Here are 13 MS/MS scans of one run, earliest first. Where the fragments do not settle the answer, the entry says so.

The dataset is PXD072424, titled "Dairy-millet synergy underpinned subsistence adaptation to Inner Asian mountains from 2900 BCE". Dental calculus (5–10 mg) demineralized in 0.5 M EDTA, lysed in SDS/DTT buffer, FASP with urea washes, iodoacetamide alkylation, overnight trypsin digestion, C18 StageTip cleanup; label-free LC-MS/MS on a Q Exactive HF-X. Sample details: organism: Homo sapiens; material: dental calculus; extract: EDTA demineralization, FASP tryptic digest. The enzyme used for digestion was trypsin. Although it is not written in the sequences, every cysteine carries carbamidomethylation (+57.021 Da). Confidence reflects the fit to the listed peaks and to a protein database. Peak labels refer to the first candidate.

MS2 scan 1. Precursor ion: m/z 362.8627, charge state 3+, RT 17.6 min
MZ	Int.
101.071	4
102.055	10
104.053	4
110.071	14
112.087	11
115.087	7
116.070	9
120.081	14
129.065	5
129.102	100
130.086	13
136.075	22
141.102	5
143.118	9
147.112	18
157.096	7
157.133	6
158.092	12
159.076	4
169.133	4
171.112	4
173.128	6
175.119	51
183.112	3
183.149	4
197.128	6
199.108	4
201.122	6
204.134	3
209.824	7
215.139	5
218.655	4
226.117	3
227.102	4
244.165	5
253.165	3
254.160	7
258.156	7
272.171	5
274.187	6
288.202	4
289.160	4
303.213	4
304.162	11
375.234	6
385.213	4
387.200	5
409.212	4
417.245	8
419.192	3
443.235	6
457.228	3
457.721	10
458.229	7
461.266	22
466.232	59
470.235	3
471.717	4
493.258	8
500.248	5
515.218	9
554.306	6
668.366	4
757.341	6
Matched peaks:
Imm-E: 102.055
Imm-M: 104.053
Imm-R-NH3: 112.087
y1-NH3: 158.092
a2: 171.112
y1: 175.119
b2: 199.108
y2-CH4SO: 258.156
y3-CH4SO: 387.200
y8-CH4SO^2+: 461.266
y8^2+: 493.258
Putative IDs:
- TPRPLAEM[+15.9949]R (possible, 50%)
- another sequence or form (possible, 50%)
Precursor neutral mass: 1085.566 Da

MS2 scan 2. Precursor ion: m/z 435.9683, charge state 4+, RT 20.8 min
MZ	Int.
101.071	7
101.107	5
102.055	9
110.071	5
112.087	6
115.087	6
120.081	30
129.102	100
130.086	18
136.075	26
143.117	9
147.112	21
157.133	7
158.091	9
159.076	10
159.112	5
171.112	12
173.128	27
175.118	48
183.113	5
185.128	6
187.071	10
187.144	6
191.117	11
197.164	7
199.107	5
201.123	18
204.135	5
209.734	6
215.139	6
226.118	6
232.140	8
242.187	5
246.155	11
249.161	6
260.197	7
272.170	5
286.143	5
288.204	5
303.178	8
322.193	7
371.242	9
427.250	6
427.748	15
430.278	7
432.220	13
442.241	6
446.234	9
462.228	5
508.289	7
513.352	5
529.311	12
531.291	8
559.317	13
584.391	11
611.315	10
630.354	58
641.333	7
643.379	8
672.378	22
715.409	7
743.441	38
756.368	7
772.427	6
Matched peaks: no assignments
Putative IDs: no reliable match
Precursor neutral mass: 1739.844 Da

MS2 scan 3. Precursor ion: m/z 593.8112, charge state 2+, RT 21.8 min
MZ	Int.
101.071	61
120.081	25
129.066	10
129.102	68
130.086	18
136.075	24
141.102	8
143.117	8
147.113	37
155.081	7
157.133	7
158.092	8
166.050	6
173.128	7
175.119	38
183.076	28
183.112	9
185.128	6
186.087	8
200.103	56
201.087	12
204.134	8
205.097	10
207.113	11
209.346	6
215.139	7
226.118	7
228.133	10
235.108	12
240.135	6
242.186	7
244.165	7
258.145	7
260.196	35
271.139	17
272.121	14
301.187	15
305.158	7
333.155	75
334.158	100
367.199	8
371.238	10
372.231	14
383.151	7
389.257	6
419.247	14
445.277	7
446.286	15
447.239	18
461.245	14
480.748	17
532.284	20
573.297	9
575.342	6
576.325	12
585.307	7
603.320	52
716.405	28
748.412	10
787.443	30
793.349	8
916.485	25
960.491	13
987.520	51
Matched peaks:
Imm-Q: 101.071
y1-NH3: 158.092
y1: 175.119
b2-NH3: 183.076
b2: 200.103
b3: 271.139
internal AEA: 272.121
b4-NH3: 383.151
y5: 461.245
y6: 532.284
y7: 603.320
y8: 716.405
y9: 787.443
y10: 916.485
y11: 987.520
Putative IDs:
- AQAEAIAAGTGAR (confident, 99%)
PTMs: none
Molecular formula: C48H83N17O18
Precursor error: -2.0 ppm
Intensity explained: 37%
Backbone bonds with an ion: 8 of 12
Precursor neutral mass: 1185.608 Da

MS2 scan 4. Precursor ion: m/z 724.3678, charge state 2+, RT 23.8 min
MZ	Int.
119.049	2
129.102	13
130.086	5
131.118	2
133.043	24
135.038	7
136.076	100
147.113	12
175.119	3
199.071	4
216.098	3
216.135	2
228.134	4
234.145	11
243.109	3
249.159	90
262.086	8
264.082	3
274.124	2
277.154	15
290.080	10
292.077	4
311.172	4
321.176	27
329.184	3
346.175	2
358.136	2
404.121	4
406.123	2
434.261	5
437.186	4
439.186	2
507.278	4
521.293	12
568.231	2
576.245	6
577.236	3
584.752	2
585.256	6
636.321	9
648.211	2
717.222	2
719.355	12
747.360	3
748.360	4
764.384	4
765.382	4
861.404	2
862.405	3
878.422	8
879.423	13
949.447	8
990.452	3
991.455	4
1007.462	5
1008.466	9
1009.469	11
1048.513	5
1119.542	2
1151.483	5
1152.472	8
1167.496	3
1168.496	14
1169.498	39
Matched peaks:
y1-H2O: 129.102
y1-NH3: 130.086
y1: 147.113
b2: 228.134
b3-H2O: 311.172
b3: 329.184
y5: 507.278
y7: 719.355
y9: 949.447
y10: 1048.513
y11: 1119.542
Putative IDs:
- INTAVTEPDGTTTK (probable, 90%)
PTMs: none
Molecular formula: C60H102N16O25
Precursor error: +0.6 ppm
Intensity explained: 12%
Backbone bonds with an ion: 7 of 13
Precursor neutral mass: 1446.721 Da

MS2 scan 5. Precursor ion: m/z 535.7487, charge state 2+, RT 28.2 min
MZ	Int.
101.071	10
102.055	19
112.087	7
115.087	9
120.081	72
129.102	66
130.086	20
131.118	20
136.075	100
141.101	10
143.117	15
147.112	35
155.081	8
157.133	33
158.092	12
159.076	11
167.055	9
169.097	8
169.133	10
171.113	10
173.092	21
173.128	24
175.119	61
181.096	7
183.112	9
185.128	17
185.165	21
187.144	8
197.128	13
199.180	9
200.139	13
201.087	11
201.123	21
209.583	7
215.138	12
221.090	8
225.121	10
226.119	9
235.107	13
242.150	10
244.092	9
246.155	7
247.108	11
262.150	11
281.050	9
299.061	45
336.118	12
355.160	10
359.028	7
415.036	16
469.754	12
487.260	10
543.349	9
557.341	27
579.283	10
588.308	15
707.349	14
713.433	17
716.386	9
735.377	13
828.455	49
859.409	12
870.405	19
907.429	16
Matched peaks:
Imm-R-NH3: 112.087
Imm-F: 120.081
Imm-Y: 136.075
y1-NH3: 158.092
y1: 175.119
b2: 221.090
internal AGP: 226.119
b3: 336.118
y5: 487.260
y6: 588.308
y7: 735.377
y9: 907.429
Putative IDs:
- YGDFTSAGPR (confident, 99%)
PTMs: none
Molecular formula: C47H67N13O16
Precursor error: -0.0 ppm
Intensity explained: 29%
Backbone bonds with an ion: 6 of 9
Precursor neutral mass: 1069.483 Da

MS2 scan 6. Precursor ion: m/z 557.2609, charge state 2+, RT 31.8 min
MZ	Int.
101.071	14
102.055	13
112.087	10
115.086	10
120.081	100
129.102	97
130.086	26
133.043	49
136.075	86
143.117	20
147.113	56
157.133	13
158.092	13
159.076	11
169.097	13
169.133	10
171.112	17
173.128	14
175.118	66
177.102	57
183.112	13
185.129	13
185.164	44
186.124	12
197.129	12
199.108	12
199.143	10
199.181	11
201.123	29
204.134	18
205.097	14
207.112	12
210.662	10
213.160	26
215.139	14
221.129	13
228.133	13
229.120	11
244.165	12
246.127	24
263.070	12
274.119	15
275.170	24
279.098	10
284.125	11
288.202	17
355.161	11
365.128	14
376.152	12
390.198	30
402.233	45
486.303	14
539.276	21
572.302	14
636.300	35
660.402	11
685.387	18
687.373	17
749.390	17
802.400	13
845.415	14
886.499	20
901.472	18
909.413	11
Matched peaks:
Imm-F: 120.081
y1-H2O: 129.102
y1-NH3: 130.086
Imm-C(cam): 133.043
y1: 147.113
a2: 177.102
y2-H2O: 186.124
y2: 204.134
b2: 205.097
b3: 365.128
y4: 402.233
y6-CH4SO: 572.302
y6: 636.300
y7-CH4SO: 685.387
y7: 749.390
y8-CH4SO: 845.415
y8: 909.413
Putative IDs:
- GFCLSM[+15.9949]PTGK (confident, 99%)
PTMs: oxidation on M6
Molecular formula: C47H76N12O15S2
Precursor error: +7.0 ppm
Intensity explained: 41%
Backbone bonds with an ion: 6 of 9
Precursor neutral mass: 1112.507 Da

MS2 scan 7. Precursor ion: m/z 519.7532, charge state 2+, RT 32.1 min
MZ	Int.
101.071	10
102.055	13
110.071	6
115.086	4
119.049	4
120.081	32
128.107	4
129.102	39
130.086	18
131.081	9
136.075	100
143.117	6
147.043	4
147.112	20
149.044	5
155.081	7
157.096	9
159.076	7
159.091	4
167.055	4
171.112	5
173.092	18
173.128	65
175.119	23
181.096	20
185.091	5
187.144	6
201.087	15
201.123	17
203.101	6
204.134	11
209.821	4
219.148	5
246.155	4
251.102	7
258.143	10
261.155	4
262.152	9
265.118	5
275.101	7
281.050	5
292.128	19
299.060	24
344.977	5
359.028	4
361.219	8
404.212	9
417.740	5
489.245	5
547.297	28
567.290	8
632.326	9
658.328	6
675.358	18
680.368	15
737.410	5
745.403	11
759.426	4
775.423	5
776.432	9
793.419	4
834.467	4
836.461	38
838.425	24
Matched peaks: no assignments
Putative IDs: none found
Precursor neutral mass: 1037.492 Da

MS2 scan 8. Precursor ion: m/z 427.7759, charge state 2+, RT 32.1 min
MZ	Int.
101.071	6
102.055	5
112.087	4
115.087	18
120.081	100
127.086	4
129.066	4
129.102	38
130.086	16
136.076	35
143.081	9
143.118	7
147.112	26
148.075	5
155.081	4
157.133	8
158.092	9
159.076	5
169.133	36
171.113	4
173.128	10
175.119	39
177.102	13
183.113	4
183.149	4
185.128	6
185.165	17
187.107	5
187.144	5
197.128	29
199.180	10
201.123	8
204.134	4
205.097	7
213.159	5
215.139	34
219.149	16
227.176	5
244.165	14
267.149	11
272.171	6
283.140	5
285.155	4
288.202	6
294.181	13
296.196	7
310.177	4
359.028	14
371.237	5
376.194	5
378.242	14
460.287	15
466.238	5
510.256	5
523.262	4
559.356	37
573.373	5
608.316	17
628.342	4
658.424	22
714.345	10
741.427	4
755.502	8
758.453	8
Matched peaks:
Imm-R-NH3: 112.087
y1-NH3: 158.092
a2: 169.133
y1: 175.119
b2: 197.128
b3: 296.196
y7^2+: 378.242
y4: 460.287
y5: 559.356
y6: 658.424
Putative IDs:
- VPVVTLAR (probable, 85%)
- another sequence or form (unlikely, 15%)
PTMs: none
Molecular formula: C39H71N11O10
Precursor error: -1.5 ppm
Intensity explained: 26%
Backbone bonds with an ion: 5 of 7
Precursor neutral mass: 853.537 Da

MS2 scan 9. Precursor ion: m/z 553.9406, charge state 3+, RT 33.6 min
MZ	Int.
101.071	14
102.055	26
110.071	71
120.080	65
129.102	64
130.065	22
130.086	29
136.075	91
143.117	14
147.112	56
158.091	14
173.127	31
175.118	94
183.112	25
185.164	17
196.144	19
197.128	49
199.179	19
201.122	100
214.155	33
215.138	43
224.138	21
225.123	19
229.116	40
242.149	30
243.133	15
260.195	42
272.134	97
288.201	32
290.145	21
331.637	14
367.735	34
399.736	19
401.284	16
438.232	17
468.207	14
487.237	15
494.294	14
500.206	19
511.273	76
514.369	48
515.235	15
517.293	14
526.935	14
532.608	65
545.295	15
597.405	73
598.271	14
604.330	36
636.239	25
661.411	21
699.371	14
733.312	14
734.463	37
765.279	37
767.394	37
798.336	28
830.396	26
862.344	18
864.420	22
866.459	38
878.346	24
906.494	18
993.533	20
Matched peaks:
Imm-E: 102.055
Imm-H: 110.071
y1-NH3: 158.091
y1: 175.118
b2: 272.134
y2: 288.201
b5^2+: 331.637
y6-CH4SO^2+: 367.735
y6^2+: 399.736
y3: 401.284
a4: 487.237
b8^2+: 500.206
y4: 514.369
b4: 515.235
precursor-CH4SO^3+: 532.608
y5-CH4SO: 597.405
b5-CH4SO: 598.271
y5: 661.411
b6: 733.312
y6-CH4SO: 734.463
b7: 862.344
Putative IDs:
- RDGWM[+15.9949]AEHM[+15.9949]LILR (confident, 99%)
PTMs: oxidation on M5 and oxidation on M9
Molecular formula: C71H114N22O20S2
Precursor error: -1.3 ppm
Intensity explained: 36%
Backbone bonds with an ion: 10 of 12
Precursor neutral mass: 1658.800 Da

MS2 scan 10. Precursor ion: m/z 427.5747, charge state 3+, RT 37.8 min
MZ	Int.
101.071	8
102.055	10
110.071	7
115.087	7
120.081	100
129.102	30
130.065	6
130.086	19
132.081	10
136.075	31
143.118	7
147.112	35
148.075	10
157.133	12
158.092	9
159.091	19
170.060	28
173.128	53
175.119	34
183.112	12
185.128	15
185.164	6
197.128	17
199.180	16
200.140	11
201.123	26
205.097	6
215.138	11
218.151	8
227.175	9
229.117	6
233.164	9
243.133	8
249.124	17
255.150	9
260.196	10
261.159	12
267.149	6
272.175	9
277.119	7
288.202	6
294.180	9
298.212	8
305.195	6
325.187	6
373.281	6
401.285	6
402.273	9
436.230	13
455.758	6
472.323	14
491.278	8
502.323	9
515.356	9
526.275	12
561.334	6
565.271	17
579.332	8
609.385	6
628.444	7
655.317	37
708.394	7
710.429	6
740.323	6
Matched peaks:
Imm-E: 102.055
Imm-H: 110.071
y1-NH3: 158.092
Imm-W: 159.091
y1: 175.119
a2: 272.175
y2: 288.202
y5^2+: 305.195
y3: 401.285
y8^2+: 455.758
y4: 472.323
y9^2+: 491.278
y5: 609.385
y6: 710.429
Putative IDs:
- WLAAETHALLR (confident, 99%)
PTMs: none
Molecular formula: C59H93N17O15
Precursor error: -1.1 ppm
Intensity explained: 16%
Backbone bonds with an ion: 8 of 10
Precursor neutral mass: 1279.702 Da

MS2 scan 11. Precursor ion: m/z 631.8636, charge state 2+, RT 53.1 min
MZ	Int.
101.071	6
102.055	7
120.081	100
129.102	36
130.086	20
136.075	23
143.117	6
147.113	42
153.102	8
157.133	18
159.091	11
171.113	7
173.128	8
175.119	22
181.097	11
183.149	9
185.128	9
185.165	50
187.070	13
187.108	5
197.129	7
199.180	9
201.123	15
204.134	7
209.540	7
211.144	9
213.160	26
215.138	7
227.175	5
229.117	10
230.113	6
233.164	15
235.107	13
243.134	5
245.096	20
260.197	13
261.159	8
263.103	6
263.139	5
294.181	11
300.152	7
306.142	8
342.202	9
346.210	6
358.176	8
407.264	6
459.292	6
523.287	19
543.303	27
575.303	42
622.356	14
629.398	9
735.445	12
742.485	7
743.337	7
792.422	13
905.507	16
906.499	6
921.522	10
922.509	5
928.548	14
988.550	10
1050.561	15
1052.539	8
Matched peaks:
Imm-Q: 101.071
Imm-E: 102.055
Imm-F: 120.081
y1-H2O: 129.102
y1-NH3: 130.086
y1: 147.113
Imm-W: 159.091
a2: 185.165
b2: 213.160
y2: 294.181
b3: 342.202
y4: 523.287
y5: 622.356
y6: 735.445
y7: 921.522
y8: 1050.561
Putative IDs:
- IVEWLVTQFK (confident, 99%)
PTMs: none
Molecular formula: C62H95N13O15
Precursor error: +4.4 ppm
Intensity explained: 43%
Backbone bonds with an ion: 7 of 9
Precursor neutral mass: 1261.713 Da

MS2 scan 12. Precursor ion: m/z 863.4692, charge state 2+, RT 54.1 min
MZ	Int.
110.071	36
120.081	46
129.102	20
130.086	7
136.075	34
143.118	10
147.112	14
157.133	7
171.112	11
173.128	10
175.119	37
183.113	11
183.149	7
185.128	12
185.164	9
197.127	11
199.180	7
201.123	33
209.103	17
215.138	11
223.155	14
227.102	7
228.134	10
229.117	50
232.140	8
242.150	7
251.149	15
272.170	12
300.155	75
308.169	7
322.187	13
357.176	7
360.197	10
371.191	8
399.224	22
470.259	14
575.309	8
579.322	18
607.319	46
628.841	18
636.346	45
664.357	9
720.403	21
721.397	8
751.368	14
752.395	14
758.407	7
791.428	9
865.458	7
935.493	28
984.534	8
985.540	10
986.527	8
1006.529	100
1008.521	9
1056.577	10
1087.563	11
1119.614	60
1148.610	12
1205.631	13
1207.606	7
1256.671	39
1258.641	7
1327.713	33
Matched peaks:
Imm-H: 110.071
Imm-Y: 136.075
internal AV-CO: 143.118
internal LA-CO: 157.133
internal AV: 171.112
y1: 175.119
internal LA: 185.128
a2: 201.123
internal AH: 209.103
internal HI-CO: 223.155
b2: 229.117
y2: 232.140
internal AVA: 242.150
internal HI: 251.149
b3: 300.155
internal VAH: 308.169
internal AHI: 322.187
y4: 360.197
internal AALD: 371.191
b4: 399.224
b5: 470.259
a6: 579.322
b6: 607.319
y12^2+: 628.841
y6: 636.346
y13^2+: 664.357
b7: 720.403
y7: 751.368
y9: 935.493
y10: 1006.529
y11: 1119.614
y12: 1256.671
y13: 1327.713
Putative IDs:
- DLAVAHIAALDYLAGGR (confident, 99%)
PTMs: none
Molecular formula: C77H124N22O23
Precursor error: +1.7 ppm
Intensity explained: 72%
Backbone bonds with an ion: 12 of 16
Precursor neutral mass: 1724.924 Da

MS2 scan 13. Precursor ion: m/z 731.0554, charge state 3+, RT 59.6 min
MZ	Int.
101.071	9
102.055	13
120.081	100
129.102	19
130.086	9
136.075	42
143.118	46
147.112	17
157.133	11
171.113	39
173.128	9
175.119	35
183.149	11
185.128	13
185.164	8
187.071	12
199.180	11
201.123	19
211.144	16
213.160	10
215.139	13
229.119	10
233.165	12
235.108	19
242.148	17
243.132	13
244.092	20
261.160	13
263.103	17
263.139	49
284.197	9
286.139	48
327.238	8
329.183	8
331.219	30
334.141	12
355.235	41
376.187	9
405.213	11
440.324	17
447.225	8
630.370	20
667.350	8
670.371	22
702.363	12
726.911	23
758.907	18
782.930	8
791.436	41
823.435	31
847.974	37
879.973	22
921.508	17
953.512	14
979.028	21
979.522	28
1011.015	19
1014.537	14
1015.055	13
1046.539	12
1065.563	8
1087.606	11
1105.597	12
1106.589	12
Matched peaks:
Imm-E: 102.055
Imm-F: 120.081
a2: 143.118
b2: 171.113
y1: 175.119
b3: 286.139
y2: 331.219
internal ADF: 334.141
internal DFL: 376.187
internal ADFL: 447.225
y5: 630.370
y12-CH4SO^2+: 670.371
y12^2+: 702.363
y13-CH4SO^2+: 726.911
y13^2+: 758.907
y14-CH4SO^2+: 791.436
y14^2+: 823.435
y15-CH4SO^2+: 847.974
y15^2+: 879.973
y16-CH4SO^2+: 921.508
y16^2+: 953.512
y17-CH4SO^2+: 979.028
y17-CH4SO^2+ 13C: 979.522
y17^2+: 1011.015
y18-CH4SO^2+: 1014.537
y18^2+: 1046.539
Putative IDs:
- VADFLELAEVM[+15.9949]VLDALDRR (confident, 99%)
PTMs: oxidation on M11
Molecular formula: C96H159N25O31S
Precursor error: +4.1 ppm
Intensity explained: 55%
Backbone bonds with an ion: 10 of 18
Precursor neutral mass: 2190.144 Da